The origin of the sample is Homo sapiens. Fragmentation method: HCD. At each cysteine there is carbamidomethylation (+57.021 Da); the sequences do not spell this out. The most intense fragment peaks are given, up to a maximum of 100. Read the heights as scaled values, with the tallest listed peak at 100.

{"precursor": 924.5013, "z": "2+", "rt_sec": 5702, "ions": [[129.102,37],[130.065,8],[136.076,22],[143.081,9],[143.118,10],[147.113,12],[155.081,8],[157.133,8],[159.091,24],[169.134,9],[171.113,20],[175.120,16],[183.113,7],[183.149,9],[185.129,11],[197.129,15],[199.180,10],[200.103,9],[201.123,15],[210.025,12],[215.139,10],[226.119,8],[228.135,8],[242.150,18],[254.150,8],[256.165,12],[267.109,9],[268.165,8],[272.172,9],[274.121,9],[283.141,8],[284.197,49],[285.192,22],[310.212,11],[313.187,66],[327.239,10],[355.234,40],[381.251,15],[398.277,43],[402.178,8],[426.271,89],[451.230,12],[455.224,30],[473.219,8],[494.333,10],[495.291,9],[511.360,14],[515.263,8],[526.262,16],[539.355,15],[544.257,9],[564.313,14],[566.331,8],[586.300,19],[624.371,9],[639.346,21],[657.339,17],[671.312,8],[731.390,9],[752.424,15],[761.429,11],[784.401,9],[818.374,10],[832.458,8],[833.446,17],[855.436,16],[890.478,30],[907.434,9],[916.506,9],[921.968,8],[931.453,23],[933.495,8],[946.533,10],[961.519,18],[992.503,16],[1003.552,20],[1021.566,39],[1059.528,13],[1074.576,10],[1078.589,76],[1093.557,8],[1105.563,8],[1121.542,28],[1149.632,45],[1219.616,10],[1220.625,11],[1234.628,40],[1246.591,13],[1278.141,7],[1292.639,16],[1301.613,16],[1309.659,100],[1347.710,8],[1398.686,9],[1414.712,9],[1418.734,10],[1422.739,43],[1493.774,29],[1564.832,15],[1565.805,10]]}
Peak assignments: 143.118: a2, 171.113: b2, 226.119: int(AGP), 256.165: int(IAA), 284.197: b3, 327.239: a4, 355.234: b4, 398.277: a5, 402.178: int(ICAG), 426.271: b5, 451.230: int(LAHE), 455.224: y4, 511.360: a6, 526.262: y5, 539.355: b6, 639.346: y6, 752.424: y7, 1003.552: y10-18, 1021.566: y10, 1078.589: y11, 1149.632: y12, 1309.659: y13, 1422.739: y14, 1493.774: y15
Best hit: GLIAAICAGPTALLAHEIG [0.99]
Modifications: only the fixed ones
Calculated monoisotopic mass: 1846.9975 Da
Error: -5.1 ppm
Cleavages seen: 12 of 18
Protein: Parkinson disease protein 7 (PARK7, Q99497)
Position in protein: 100-118
Species: Homo sapiens
Order taken from the database: G1-L2, P10-A12, H16-G19